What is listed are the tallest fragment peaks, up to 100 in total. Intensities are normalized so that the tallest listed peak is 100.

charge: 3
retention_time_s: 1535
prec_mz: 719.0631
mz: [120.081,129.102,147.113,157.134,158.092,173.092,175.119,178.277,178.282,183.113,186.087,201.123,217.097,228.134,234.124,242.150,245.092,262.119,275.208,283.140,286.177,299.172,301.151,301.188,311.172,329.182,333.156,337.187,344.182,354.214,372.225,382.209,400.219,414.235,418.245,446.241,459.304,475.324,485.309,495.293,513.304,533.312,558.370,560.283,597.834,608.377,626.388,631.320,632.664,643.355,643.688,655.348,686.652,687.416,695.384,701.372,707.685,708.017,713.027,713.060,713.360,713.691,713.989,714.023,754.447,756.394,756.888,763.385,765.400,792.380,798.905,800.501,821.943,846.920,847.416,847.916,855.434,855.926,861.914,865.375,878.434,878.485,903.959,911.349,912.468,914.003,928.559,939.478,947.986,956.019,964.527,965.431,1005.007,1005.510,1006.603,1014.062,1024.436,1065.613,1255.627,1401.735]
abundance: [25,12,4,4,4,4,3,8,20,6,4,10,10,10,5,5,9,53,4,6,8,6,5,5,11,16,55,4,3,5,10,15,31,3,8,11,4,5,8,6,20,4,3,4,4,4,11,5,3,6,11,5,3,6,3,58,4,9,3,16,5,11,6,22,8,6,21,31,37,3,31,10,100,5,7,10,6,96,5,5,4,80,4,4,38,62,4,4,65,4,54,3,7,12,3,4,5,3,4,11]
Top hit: AGVTAIIQPGGSIRDEDSIKK
Conf.: 99%
Competing matches: none found
Molecular formula: C92H159N27O32
Monoisotopic mass: 2154.1644 Da
Mass error: +1.4 ppm
Backbone bonds with an ion: 11 of 20
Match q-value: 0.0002
Protein: Bifunctional purine biosynthesis protein PurH (purH, P12048)
Residues whose order the peaks leave open: P9-D17, S18-I19
Assignments: 129.10 [y1-H2O+], 147.11 [y1+], 173.09 [int. TA], 183.11 [int. VT-H2O], 201.12 [int. VT], 228.13 [b3+], 242.15 [int. IQ], 275.21 [y2+], 283.14 [int. QPG], 286.18 [int. TAI], 301.19 [a4+], 311.17 [b4-H2O+], 329.18 [b4+], 372.23 [a5+], 382.21 [b5-H2O+], 400.22 [b5+], 475.32 [y4+], 485.31 [a6+], 495.29 [b6-H2O+], 513.30 [b6+], 608.38 [b7-H2O+], 626.39 [b7+], 643.36 [y18+++], 643.69 [y18+++ isotope], 695.38 [y20+++], 701.37 [y13++], 713.06 [precursor-H2O+++], 754.45 [b8+], 756.39 [y14-H2O++], 756.89 [y14-NH3++], 765.40 [y14++], 821.94 [y15++], 878.49 [y16++], 914.00 [y17++], 956.02 [y18-NH3++], 964.53 [y18++], 1014.06 [y19++], 1401.74 [y13+]

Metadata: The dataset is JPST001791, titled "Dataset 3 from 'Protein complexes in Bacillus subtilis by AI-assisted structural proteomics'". Organism(s): Bacillus subtilis subsp. subtilis str. 168. Conditions of this sample: strain: 168; material: cells, soluble proteome; treatment: in-cell crosslinking with DSSO; extract: crosslinked peptides enriched by cation exchange and size exclusion chromatography. Cleaved with trypsin. The experiment used Orbitrap Fusion Lumos as its mass spectrometer.